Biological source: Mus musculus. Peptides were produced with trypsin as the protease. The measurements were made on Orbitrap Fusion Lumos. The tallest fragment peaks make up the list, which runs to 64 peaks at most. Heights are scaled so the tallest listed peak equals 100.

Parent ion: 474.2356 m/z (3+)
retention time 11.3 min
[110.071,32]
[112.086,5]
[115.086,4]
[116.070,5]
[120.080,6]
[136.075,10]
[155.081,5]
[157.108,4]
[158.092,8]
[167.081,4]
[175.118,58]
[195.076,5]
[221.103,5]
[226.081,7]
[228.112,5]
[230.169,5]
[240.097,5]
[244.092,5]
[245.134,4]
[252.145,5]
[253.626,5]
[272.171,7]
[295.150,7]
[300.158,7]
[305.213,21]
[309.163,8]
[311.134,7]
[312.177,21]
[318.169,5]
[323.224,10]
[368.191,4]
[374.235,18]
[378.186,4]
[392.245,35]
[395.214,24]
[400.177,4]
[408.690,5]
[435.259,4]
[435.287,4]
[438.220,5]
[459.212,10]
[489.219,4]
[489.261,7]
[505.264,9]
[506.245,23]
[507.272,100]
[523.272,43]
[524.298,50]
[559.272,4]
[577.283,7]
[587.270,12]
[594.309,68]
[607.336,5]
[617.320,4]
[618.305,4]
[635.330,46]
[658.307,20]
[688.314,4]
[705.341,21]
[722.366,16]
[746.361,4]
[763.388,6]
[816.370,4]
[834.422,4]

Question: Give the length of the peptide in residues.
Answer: Length: 9 residues.

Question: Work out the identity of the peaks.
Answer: 175.118 y1+ +R, 312.177 y2+ +H, 459.212 y3+ +M[Oxidation], 587.270 y4+ +Q, 658.307 y5+ +A, 392.245 b1+ +[TMTpro]-S, 507.272 b2+ +D, 635.330 b3+ +Q, 763.388 b4+ +Q, 834.422 b5+ +A, 157.108 y1-H2O+, 158.092 y1-NH3+, 295.150 y2-NH3+, 395.214 y3-CH4SO+, 523.272 y4-CH4SO+, 594.309 y5-CH4SO+, 722.366 y6-CH4SO+, 489.261 b2-H2O+, 617.320 b3-H2O+, 618.305 b3-NH3+, 746.361 b4-NH3+, 607.336 a3+, 244.092 int(DQ), 110.071 immonium H, 112.086 immonium R-NH3, 305.213 whole tag

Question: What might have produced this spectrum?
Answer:
- [TMTpro]-SDQQAQM[Oxidation]HR (confidence 99%)

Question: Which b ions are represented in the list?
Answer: b1, b2, b3, b4 and b5.

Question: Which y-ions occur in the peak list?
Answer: y1, y2, y3, y4 and y5.